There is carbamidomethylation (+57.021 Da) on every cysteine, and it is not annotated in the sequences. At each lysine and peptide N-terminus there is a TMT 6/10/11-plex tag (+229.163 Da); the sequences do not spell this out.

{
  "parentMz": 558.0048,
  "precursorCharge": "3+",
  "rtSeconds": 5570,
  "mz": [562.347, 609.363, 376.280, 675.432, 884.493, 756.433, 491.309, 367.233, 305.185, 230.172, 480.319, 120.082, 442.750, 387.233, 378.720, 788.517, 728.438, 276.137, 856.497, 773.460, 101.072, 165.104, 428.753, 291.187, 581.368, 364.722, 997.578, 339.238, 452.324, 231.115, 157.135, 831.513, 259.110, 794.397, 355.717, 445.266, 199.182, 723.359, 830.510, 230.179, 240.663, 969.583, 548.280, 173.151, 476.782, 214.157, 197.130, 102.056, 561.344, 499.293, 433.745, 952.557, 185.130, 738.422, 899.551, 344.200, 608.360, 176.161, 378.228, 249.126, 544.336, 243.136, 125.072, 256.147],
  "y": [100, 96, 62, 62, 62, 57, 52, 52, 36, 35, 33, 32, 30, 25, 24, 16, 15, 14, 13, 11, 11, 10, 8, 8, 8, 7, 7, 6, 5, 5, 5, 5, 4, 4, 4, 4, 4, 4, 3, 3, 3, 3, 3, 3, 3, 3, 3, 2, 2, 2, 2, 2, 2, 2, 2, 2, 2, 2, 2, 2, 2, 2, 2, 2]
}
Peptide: HIEFQILADK
Certainty: 99%
Modified residues: only the fixed ones
Molecular formula: C72[13C]8H128N16[15N]2O20
Calculated monoisotopic mass: 1670.9761 Da
Matched intensity: 86%
Source protein: Biotin carboxylase (Dhaf_3507, B8FQ64)
Protein positions: 208-217
Neutral mass: 1670.993 Da
Order not fixed by the main ion series: none
Annotation:
ion	m/z
y1	376.28
y2	491.31
y3	562.35
y4	675.43
y5	788.52
b1	367.23
b2	480.32
b2²⁺	240.66
b3	609.36
b3²⁺	305.19
b4	756.43
b4²⁺	378.72
b5	884.49
b5²⁺	442.75
b6	997.58
b6²⁺	499.29
y3-H2O	544.34
y6-NH3	899.55
b4-H2O	738.42
b5-H2O²⁺	433.75
a1	339.24
a2	452.32
a3	581.37
a4	728.44
a5	856.50
a6	969.58
int(LA-CO)	157.14
int(LA)	185.13
int(IE)	243.14
int(FQ)	276.14
immonium Q	101.07
immonium E	102.06
immonium F	120.08
cleaved tag	230.17

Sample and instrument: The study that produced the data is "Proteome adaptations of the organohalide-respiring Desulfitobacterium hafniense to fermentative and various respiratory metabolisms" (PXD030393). Sampled organism(s): Desulfitobacterium hafniense DCB-2. Sample details: strain: DCB-2; material: cells; extract: OFF-Gel peptide fraction; fraction: 05. Cleavage enzyme: trypsin. Instrument = Orbitrap Fusion Lumos; fragmentation = HCD.